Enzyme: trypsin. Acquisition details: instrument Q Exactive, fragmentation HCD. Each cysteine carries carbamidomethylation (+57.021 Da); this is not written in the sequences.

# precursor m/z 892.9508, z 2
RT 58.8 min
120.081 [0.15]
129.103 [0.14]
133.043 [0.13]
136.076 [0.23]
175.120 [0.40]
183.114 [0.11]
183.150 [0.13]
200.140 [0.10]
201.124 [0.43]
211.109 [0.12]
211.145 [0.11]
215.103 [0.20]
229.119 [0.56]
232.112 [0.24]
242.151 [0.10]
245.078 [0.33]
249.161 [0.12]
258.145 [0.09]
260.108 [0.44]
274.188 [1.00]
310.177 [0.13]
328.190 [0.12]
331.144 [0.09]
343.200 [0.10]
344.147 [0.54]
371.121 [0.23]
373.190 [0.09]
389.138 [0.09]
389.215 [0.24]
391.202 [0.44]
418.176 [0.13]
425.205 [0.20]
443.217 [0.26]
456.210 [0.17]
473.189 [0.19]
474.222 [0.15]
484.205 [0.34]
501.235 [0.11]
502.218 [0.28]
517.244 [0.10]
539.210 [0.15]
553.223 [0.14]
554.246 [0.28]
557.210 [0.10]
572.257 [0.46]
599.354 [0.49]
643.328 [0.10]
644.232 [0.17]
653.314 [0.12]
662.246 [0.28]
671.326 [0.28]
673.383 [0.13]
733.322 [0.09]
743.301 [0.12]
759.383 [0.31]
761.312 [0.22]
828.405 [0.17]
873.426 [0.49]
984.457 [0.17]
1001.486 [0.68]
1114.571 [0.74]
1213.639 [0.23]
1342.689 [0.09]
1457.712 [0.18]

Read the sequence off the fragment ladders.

Precursor: m/z 892.9508; charge: 2+; neutral mass: 1783.887 Da.

With water plus a proton (19.018) as the starting point, the y ladder from the C-terminus reads:
y1 175.120: +156.102 = R
y2 274.188: +99.068 = V
y3 389.215: +115.027 = D
y5 599.354: +210.139 = a gap consistent with L/I + P
y6 759.383: +160.029 = C(+57.02)
y7 873.426: +114.043 = N
y8 1001.486: +128.060 = Q
y9 1114.571: +113.085 = L/I
y10 1213.639: +99.068 = V
y11 1342.689: +129.050 = E
y12 1457.712: +115.023 = D
How far from the last y ion to MH+? 327.18 = an unread stretch

Stepping through the b ions from the N-terminus, beginning from a proton (1.007):
b2 229.119: +228.112 = a gap consistent with D + L/I, or E + V, or M + P
b3 328.190: +99.071 = V
b4 443.217: +115.027 = D
b5 572.257: +129.040 = E
b6 671.326: +99.069 = V

Result: [228.112 Da]VDEVLQNC[210.139 Da]DVR, incomplete where a mass is shown. L stands for leucine or isoleucine, which have the same mass.

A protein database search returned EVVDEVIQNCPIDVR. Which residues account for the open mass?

Gap 228.112 -> EV (228.111)
Gap 210.139 -> PI (210.137)
Total: 1783.877 Da calculated, 1783.887 Da from the precursor.

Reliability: 0.99
Explained peaks: 133.043 C(cam) immonium | 175.120 y1 | 183.150 internal-PI-CO | 201.124 a2 | 211.109 b2-H2O | 211.145 internal-PI | 215.103 internal-VD | 229.119 b2 | 242.151 internal-IQ | 245.078 internal-DE | 274.188 y2 | 310.177 b3-H2O | 328.190 b3 | 344.147 internal-VDE | 389.215 y3 | 425.205 b4-H2O | 443.217 b4 | 554.246 b5-H2O | 572.257 b5 | 599.354 y5 | 643.328 a6 | 653.314 b6-H2O | 671.326 b6 | 759.383 y6 | 873.426 y7 | 984.457 y8-NH3 | 1001.486 y8 | 1114.571 y9 | 1213.639 y10 | 1342.689 y11 | 1457.712 y12